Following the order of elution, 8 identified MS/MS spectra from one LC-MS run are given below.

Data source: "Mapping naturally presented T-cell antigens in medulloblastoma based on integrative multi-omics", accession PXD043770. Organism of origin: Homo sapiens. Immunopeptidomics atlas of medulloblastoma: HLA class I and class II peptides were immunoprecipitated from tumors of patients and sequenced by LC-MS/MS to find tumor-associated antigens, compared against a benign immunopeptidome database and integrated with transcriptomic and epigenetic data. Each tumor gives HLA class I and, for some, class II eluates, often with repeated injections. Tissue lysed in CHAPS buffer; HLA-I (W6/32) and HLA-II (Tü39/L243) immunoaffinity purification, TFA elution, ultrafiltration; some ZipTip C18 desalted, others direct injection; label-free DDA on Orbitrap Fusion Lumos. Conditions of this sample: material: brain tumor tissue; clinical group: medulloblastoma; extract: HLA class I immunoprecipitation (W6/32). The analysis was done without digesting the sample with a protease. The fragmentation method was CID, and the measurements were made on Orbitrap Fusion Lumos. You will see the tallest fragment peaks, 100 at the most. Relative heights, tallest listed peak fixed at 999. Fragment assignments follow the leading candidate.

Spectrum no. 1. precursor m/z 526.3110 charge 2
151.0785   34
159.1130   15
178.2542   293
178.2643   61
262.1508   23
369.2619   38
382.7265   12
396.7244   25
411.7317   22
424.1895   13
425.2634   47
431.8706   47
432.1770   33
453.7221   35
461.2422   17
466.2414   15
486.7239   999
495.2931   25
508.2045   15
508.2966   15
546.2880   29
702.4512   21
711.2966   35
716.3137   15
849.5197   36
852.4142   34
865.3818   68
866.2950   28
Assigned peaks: 425.2634 y_7²⁺ | 702.4512 y_6 | 849.5197 y_7
Assignment: TTFTKIVNK
Confidence: high, 90%
Alternatives: none found

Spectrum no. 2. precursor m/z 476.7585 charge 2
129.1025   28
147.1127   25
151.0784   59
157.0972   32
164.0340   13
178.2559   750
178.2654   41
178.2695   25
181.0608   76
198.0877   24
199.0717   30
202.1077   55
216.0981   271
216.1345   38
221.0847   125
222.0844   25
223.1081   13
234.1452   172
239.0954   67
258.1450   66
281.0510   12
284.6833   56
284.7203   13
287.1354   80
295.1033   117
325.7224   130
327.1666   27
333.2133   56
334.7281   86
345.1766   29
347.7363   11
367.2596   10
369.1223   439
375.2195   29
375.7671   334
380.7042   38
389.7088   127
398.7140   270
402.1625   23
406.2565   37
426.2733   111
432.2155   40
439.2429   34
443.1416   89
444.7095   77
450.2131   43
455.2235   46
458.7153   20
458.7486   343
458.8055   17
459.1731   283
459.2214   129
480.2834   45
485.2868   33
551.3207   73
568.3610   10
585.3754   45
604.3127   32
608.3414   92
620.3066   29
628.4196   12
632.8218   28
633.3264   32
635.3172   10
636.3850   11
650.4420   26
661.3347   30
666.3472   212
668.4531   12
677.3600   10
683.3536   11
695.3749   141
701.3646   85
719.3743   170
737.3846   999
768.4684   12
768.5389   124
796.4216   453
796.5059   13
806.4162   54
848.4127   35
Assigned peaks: 129.1025 a_2 | 147.1127 y_1 | 157.0972 b_2 | 216.1345 y_2-H2O | 234.1452 y_2 | 258.1450 b_3 | 327.1666 b_4-H2O | 333.2133 y_3 | 345.1766 b_4 | 389.7088 y_7-H2O²⁺ | 398.7140 y_7²⁺ | 439.2429 y_8-H2O²⁺ | 455.2235 b_5-H2O | 480.2834 y_4 | 608.3414 y_5 | 620.3066 b_6 | 677.3600 y_6-H2O | 695.3749 y_6 | 701.3646 b_7-H2O | 719.3743 b_7 | 796.4216 y_7
Assignment: GVTSQFVSK
Confidence: very high, 99%
Alternatives: none found

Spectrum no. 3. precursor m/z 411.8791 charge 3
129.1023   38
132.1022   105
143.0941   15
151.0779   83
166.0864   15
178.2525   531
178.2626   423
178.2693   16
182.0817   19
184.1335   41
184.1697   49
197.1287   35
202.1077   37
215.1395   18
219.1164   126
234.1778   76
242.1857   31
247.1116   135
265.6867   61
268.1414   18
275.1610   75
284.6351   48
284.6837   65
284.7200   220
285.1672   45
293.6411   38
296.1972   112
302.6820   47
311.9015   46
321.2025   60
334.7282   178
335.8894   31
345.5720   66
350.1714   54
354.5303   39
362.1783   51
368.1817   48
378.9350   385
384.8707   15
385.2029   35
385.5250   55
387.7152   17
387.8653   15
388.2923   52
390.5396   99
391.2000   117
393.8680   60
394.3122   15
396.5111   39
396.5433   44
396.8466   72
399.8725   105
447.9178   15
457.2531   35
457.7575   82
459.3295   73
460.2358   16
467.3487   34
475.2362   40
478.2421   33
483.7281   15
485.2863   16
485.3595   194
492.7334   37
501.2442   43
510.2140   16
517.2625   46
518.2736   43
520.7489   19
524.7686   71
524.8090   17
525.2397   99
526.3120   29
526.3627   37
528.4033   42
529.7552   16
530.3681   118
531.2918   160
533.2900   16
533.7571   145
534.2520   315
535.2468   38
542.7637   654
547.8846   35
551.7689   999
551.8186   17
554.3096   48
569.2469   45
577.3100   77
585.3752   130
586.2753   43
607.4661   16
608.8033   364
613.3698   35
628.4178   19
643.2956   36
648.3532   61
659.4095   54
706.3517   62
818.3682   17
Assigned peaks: 132.1022 y_1 | 215.1395 y_2-H2O | 268.1414 b_2-NH3 | 284.6351 b_4-H2O²⁺ | 285.1672 b_2 | 293.6411 b_4²⁺ | 475.2362 y_8²⁺ | 492.7334 b_8-NH3²⁺ | 501.2442 b_8²⁺ | 542.7637 b_9-H2O²⁺ | 551.7689 b_9²⁺ | 569.2469 b_4-NH3 | 586.2753 b_4 | 643.2956 b_5 | 648.3532 y_6
Assignment: QRWDGKETTI
Confidence: high, 95%
Alternatives: none found

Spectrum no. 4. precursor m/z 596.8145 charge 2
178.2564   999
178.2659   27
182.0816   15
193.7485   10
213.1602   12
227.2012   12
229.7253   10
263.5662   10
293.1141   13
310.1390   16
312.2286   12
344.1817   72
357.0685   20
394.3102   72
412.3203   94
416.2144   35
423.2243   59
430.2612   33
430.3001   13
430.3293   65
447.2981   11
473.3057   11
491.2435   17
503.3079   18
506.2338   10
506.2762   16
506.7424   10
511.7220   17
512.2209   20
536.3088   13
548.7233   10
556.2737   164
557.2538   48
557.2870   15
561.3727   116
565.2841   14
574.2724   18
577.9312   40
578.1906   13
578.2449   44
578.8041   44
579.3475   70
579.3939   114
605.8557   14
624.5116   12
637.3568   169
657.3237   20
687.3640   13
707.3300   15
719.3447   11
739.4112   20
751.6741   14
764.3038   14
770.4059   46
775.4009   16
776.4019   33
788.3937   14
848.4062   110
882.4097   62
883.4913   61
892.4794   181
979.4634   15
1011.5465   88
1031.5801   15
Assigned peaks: 182.0816 y_1 | 293.1141 y_2-NH3 | 310.1390 y_2 | 423.2243 y_3 | 536.3088 y_4 | 556.2737 b_6 | 637.3568 y_5 | 657.3237 b_7 | 770.4059 b_8 | 883.4913 b_9 | 892.4794 y_8 | 1011.5465 b_10
Assignment: ATQPGTTILQY
Confidence: very high, 99%
Alternatives: none found

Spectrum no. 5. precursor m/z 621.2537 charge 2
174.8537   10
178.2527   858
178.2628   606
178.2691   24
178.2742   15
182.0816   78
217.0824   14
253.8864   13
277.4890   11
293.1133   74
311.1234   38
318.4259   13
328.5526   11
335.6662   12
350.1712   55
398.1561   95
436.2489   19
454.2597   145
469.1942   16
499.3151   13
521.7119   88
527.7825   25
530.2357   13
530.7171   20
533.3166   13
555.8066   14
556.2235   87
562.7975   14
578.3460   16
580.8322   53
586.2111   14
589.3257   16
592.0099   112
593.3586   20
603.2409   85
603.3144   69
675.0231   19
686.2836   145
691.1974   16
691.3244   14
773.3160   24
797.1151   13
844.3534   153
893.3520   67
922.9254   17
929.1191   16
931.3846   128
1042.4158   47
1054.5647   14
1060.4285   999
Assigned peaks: 182.0816 y_1 | 217.0824 int SE | 293.1133 y_2-H2O | 311.1234 y_2 | 398.1561 y_3 | 469.1942 y_4 | 556.2235 y_5 | 686.2836 b_5 | 773.3160 b_6 | 844.3534 b_7 | 931.3846 b_8 | 1042.4158 b_9-H2O | 1060.4285 b_9
Assignment: FPYDYSASEY
Confidence: very high, 99%
Alternatives: none found

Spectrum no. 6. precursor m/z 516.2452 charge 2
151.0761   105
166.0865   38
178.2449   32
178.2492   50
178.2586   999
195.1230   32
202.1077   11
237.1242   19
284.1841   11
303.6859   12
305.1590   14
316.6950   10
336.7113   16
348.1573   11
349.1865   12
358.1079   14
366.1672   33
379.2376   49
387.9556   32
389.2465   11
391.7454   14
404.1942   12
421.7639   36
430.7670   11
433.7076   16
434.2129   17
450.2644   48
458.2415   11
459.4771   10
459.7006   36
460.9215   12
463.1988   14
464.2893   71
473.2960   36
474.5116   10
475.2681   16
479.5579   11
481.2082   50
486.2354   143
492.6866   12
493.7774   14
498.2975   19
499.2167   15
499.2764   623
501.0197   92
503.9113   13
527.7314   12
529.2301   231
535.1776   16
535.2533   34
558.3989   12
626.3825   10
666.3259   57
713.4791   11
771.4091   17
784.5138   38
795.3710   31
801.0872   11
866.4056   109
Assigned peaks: 166.0865 y_1 | 237.1242 y_2 | 348.1573 y_3-H2O | 366.1672 y_3 | 404.1942 b_4 | 486.2354 b_5-NH3 | 529.2301 y_4 | 666.3259 b_6 | 795.3710 b_7 | 866.4056 b_8
Assignment: FAANVYEAF
Confidence: very high, 99%
Alternatives: none found

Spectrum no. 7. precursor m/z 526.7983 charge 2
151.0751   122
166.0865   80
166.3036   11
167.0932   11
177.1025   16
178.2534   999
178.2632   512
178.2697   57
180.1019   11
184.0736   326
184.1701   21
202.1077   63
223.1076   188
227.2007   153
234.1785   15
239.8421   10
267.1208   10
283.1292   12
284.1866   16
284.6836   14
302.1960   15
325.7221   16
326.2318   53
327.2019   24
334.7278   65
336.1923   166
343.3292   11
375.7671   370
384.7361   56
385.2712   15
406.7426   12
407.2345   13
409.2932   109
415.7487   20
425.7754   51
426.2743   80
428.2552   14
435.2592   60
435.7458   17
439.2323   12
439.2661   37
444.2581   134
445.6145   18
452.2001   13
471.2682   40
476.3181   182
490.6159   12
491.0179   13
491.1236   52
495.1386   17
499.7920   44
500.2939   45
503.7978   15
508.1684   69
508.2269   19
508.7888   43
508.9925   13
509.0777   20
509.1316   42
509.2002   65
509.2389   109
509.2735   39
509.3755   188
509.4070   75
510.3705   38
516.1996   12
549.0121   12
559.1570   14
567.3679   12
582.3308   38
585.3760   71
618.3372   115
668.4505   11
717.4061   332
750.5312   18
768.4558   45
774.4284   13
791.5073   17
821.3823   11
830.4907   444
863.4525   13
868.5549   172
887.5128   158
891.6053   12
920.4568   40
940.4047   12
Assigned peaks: 166.0865 y_1 | 223.1076 y_2 | 336.1923 y_3 | 406.7426 b_7-H2O²⁺ | 407.2345 b_7-NH3²⁺ | 415.7487 b_7²⁺ | 435.2592 y_4 | 435.7458 b_8-NH3²⁺ | 444.2581 b_8²⁺ | 471.2682 b_4 | 582.3308 y_5 | 618.3372 b_5 | 717.4061 b_6 | 830.4907 b_7 | 887.5128 b_8
Assignment: SRNLFVLGF
Confidence: very high, 99%
Alternatives: none found

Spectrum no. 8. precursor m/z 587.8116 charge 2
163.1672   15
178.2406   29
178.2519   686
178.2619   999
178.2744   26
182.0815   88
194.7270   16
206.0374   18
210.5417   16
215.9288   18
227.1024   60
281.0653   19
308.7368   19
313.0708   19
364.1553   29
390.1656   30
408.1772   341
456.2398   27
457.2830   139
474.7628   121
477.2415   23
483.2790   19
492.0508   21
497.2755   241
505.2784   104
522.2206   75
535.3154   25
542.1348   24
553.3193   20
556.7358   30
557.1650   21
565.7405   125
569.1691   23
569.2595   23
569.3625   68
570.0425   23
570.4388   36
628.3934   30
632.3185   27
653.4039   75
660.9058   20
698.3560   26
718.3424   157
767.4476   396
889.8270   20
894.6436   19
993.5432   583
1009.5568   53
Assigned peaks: 182.0815 y_1 | 390.1656 y_3-H2O | 408.1772 y_3 | 457.2830 b_4 | 522.2206 y_4 | 653.4039 b_6 | 718.3424 y_6 | 767.4476 b_7 | 993.5432 b_9
Assignment: VPFLPVNPEY
Confidence: high, 90%
Alternatives: none found